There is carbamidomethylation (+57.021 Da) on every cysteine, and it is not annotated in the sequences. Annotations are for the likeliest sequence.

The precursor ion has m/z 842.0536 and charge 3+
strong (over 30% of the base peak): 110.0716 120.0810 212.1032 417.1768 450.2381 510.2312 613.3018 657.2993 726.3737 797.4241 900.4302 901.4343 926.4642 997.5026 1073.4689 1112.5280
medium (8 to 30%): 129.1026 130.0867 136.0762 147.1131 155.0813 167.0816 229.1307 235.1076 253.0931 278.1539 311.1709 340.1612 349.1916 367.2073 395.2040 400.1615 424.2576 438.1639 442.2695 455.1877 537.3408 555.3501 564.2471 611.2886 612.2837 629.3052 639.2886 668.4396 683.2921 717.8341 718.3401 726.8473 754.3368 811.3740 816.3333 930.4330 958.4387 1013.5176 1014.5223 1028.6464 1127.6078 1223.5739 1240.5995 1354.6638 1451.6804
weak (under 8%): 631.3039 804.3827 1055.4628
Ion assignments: 110.0716: imm(H); 120.0810: imm(F); 129.1026: y1-H2O+; 130.0867: y1-NH3+; 136.0762: imm(Y); 147.1131: y1+; 155.0813: PG internal; 212.1032: PN internal; 253.0931: HD internal; 278.1539: y2+; 340.1612: PNQ internal; 349.1916: y3+; 367.2073: a4+; 395.2040: b4+; 400.1615: HDF internal; 417.1768: DFPG internal; 450.2381: y4+; 455.1877: DPNQ internal; 510.2312: b5+; 612.2837: y11-NH3++; 613.3018: y5+; 629.3052: a6+; 639.2886: b6-H2O+; 657.2993: b6+; 717.8341: y13-NH3++; 718.3401: y13-NH3++ iso1; 797.4241: y7+; 811.3740: b8+; 926.4642: y8+; 958.4387: b9+; 997.5026: y9+; 1055.4628: b10-H2O+; 1073.4689: b10+; 1112.5280: y10+; 1240.5995: y11+; 1451.6804: y13+
Peptide candidates:
1) GSIHDFPGFDPNQDAEALYTAMK (99%)
Modified residues: none; Elemental formula: C112H162N28O37S; Calculated mass: 2523.1376 Da; Error: +0.5 ppm; Explained intensity: 67%; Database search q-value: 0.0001; Protein match: Annexin A6 (ANXA6, P08133); Protein positions: 12-34; Species: Homo sapiens; Neutral mass: 2523.139 Da; Residues whose order the peaks leave open: G1-H4, P7-G8, P11-N12, A17-L18

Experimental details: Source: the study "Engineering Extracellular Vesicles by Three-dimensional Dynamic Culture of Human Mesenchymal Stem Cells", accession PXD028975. The sample was taken from Homo sapiens. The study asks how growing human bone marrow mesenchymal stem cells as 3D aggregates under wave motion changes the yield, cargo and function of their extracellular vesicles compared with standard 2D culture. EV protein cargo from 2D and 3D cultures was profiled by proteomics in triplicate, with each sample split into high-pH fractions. Experimental condition: strain: primary bone marrow mesenchymal stem cells; material: extracellular vesicles from conditioned medium; treatment: 3D dynamic aggregate culture; medium: alpha-MEM with 10% EV-depleted fetal bovine serum; extract: PEG precipitation, S-trap digest, high pH reversed-phase fractionation. For digestion, trypsin was used. The spectra were recorded on Q Exactive HF.